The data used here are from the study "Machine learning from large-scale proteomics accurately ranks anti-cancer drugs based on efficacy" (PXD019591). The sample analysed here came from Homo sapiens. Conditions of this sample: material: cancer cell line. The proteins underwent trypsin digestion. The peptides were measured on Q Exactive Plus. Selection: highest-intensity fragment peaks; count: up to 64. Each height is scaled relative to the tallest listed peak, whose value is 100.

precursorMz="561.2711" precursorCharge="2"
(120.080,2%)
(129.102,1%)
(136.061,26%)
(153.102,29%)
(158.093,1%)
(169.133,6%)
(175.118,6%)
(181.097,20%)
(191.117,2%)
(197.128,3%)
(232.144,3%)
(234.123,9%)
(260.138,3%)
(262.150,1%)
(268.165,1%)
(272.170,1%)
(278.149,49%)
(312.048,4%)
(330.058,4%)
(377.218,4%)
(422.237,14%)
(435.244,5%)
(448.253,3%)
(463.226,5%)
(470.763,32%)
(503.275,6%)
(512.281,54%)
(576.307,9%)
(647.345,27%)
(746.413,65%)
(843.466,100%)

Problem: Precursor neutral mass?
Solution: 1120.528 Da = 2 × (m/z − 1.00728).

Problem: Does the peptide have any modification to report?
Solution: Yes. The peptide carries the following: phosphorylation on T1.

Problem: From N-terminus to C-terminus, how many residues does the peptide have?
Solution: 10 residues in total.

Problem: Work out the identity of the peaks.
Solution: 843.47 is y8, 746.41 is y7, 512.28 is precursor-98(2+), 278.15 is b3-98, 470.76 is y9(2+), 647.35 is y6, 181.10 is b2-98, 422.24 is y8(2+), 576.31 is y5, 169.13 is internal PV-28, 175.12 is y1, 463.23 is y4, 377.22 is b4-98, 197.13 is internal PV, 448.25 is b5-98, 268.17 is internal PVA, 158.09 is y1-17, 262.15 is y2

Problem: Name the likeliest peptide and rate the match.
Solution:
#1 T(+79.97)PPVALNSSR, probability 99%

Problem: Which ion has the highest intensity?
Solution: m/z 843.466 is assigned as y8, that is, the last 8 residues (PVALNSSR), charge 1+.